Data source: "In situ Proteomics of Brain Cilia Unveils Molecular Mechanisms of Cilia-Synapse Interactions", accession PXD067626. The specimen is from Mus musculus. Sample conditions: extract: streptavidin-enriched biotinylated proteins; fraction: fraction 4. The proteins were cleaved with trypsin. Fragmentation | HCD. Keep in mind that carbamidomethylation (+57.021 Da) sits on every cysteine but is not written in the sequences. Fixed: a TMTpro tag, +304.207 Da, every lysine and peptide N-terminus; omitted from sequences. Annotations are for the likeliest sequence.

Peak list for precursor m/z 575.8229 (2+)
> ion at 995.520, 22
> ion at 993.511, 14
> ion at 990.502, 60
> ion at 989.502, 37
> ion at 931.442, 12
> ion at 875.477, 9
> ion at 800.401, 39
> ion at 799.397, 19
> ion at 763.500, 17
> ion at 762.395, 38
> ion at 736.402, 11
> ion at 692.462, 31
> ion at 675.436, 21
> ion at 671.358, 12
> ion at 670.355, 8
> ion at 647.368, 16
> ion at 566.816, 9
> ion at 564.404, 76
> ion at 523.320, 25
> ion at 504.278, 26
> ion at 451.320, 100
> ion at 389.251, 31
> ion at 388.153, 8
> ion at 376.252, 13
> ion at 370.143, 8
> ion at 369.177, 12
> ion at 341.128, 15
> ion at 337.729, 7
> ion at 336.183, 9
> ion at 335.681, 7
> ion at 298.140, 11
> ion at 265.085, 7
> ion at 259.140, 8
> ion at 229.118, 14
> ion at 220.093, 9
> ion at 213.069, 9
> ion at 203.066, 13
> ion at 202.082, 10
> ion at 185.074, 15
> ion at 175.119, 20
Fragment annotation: 175.119: y1 +R | 389.251: y3 +LT | 504.278: y4 +D | 647.368: b3 +NLD | 762.395: b4 +D | 875.477: b5 +L | 259.140: y2-NH3 | 566.816: precursor-H2O++
Putative IDs:
- NLDDLTR [0.80]
- EVNDLTR [0.10]
The fragments do not clearly separate these candidates.